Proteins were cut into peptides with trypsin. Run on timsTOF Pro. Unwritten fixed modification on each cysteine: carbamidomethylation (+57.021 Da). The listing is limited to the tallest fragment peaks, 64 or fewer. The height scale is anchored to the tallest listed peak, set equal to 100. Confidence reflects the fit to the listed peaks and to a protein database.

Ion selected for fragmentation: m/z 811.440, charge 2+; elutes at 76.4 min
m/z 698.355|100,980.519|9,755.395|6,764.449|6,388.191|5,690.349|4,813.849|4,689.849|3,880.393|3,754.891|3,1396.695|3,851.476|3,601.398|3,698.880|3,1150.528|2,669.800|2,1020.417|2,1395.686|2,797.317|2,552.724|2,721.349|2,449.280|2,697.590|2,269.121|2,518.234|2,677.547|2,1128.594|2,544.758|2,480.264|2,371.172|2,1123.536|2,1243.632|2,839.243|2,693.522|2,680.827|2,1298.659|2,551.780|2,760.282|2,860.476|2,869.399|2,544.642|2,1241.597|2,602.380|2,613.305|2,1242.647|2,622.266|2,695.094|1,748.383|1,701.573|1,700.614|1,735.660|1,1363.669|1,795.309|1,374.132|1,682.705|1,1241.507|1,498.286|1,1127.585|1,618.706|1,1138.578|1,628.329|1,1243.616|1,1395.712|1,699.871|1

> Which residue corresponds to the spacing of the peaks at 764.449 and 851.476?
Delta = 87.027; match: serine (S) (residue mass 87.032).

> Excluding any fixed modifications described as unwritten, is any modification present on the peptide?
No, nothing to report.

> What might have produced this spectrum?
LLPGNFESYLELVK
Conf.: secure

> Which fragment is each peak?
internal PGN at 269.12, y5 at 601.40, y12-NH3++ at 689.85, y12-NH3++ 13C at 690.35, y12++ at 698.36, y13++ at 754.89, y13++ 13C at 755.40, y6 at 764.45, y7 at 851.48, y8 at 980.52, y9 at 1127.59, y11 at 1298.66, y12 at 1395.71

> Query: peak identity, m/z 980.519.
Ion y8 is the peak at m/z 980.519: the last 8 residues (ESYLELVK), charge 1+.

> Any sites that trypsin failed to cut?
The peptide contains none.